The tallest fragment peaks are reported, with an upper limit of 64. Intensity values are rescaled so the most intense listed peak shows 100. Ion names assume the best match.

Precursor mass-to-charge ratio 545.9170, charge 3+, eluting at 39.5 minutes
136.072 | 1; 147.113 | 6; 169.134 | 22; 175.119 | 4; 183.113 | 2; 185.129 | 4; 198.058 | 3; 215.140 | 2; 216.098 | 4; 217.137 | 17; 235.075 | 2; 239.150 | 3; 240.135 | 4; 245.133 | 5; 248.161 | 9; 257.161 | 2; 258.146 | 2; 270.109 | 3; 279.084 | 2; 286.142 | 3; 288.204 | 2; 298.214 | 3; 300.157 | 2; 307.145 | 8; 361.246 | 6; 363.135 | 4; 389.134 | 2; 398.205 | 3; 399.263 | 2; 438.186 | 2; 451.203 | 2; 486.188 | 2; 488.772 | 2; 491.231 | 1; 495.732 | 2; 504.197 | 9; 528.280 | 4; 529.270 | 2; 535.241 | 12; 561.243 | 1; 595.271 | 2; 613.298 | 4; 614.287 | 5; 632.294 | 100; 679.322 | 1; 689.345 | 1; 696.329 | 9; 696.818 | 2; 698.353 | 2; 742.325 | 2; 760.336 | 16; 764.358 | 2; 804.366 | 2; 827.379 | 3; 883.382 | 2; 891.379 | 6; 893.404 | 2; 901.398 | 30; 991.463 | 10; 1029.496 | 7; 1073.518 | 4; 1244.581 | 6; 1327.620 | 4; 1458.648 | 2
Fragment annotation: 147.113 is y(1); 216.098 is int(SQ); 217.137 is a(2); 235.075 is int(M[Oxidation]S); 245.133 is b(2); 257.161 is int(QK); 270.109 is int(PGD); 279.084 is int(MM[Oxidation]); 307.145 is y(2); 363.135 is int(M[Oxidation]SQ); 389.134 is int(PMC[Carbamidomethyl]); 398.205 is int(KPGD); 438.186 is y(3); 451.203 is y(8)++; 486.188 is int(PPMC[Carbamidomethyl]); 491.231 is int(M[Oxidation]SQK); 535.241 is y(4); 614.287 is y(11)-NH3++; 632.294 is y(5); 883.382 is y(8)-H2O; 901.398 is y(8); 1029.496 is y(9); 1244.581 is y(11); 1327.620 is y(12)-CH4SO
Best hit: LMM[Oxidation]SQKPGDPPMC[Carbamidomethyl]K
Estimated confidence: 98%
Other possibilities: -
Formula: C67H114N18O21S4 | Mass error: +0.2 ppm | Share of listed intensity explained: 58% | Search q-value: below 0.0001 | Order not shown by the fragments: L1-M2, S4-Q5, P7-D9

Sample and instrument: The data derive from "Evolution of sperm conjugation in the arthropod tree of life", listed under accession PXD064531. Sample conditions: organism: Cuerna striata; material: spermatostyles (pooled from several males); extract: SDS-PAGE gel slice, in-gel tryptic digest; fraction: gel slice 2. The digestion used trypsin. Instrument for these spectra: Orbitrap Fusion Lumos.